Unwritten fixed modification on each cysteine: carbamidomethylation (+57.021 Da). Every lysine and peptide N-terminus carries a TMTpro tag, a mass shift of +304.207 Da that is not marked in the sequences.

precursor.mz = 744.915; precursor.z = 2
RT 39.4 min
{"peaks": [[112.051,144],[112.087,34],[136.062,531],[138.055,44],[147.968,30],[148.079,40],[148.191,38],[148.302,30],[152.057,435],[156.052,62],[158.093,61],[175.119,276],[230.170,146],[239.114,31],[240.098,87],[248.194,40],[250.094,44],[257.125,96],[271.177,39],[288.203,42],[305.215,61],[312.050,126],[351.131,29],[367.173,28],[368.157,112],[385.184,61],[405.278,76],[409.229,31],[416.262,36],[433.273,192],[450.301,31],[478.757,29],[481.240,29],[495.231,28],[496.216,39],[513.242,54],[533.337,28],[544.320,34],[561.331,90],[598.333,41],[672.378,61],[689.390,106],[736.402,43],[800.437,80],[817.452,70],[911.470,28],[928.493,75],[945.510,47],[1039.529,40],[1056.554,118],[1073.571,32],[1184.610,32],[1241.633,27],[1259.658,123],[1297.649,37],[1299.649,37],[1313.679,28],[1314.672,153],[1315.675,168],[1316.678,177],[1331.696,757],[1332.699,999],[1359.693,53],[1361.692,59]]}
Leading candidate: QQQQQQQLR, firm
Modified residues: only the fixed ones
Elemental formula: C55[13C]7H106N20[15N]2O20
Share of listed intensity explained: 26%
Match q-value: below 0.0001
Stretches of unproven order: none
Ion assignments: 112.087 (immonium R-NH3), 158.093 (y1-NH3), 175.119 (y1), 271.177 (y2-NH3), 288.203 (y2), 305.215 (tag ion), 385.184 (int QQQ), 405.278 (a1), 416.262 (y3), 433.273 (b1), 513.242 (int QQQQ), 533.337 (a2), 544.320 (y4), 561.331 (b2), 672.378 (y5), 689.390 (b3), 736.402 (precursor-NH3^2+), 800.437 (y6), 817.452 (b4), 911.470 (y7-NH3), 928.493 (y7), 945.510 (b5), 1039.529 (y8-NH3), 1056.554 (y8), 1073.571 (b6)

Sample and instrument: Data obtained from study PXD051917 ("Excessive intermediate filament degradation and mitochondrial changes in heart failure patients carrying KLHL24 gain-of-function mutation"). This one is from Homo sapiens. Digestion: trypsin. Recorded with HCD fragmentation (instrument: Orbitrap Exploris 480).